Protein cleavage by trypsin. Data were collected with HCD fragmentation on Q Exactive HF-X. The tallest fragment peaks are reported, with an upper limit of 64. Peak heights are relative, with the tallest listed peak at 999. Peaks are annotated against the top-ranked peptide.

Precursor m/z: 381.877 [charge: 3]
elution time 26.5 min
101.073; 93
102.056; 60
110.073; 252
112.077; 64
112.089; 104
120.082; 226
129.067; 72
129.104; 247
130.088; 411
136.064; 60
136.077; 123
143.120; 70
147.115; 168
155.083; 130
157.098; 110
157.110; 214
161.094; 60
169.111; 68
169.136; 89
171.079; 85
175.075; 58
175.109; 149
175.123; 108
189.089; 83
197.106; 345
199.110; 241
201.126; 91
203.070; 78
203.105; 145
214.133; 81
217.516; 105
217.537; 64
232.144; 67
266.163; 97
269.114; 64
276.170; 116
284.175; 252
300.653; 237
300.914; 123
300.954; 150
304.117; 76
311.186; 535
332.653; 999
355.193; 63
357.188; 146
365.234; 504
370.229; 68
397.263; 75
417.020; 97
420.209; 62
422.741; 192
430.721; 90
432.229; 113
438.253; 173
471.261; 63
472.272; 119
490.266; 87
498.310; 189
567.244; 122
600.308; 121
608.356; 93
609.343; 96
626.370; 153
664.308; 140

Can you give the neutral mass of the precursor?
The value is 1142.609 Da, the product of (m/z − 1.00728) and 3.

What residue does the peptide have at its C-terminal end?
The residue is lysine (K).

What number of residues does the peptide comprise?
It contains 10 residues.

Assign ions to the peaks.
mz,ion
147.115,y1 +K
284.175,y2 +H
397.263,y3 +I
498.310,y4 +T
626.370,y5 +Q
370.229,y6²⁺ +I
471.261,y8²⁺ +SD
203.105,b2 +TT
129.104,y1-H2O
130.088,y1-NH3
266.163,y2-H2O
608.356,y5-H2O
609.343,y5-NH3
175.109,a2
304.117,int. TSD
101.073,Imm-Q
110.073,Imm-H

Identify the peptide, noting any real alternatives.
TTSDIQTIHK (very high, 99%)

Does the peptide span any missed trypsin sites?
No, none.

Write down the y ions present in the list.
y1, y2, y3, y4, y5, y6 and y8.

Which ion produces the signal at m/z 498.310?
The signal at m/z 498.310 is annotated y4: the last 4 residues (TIHK), charge 1+.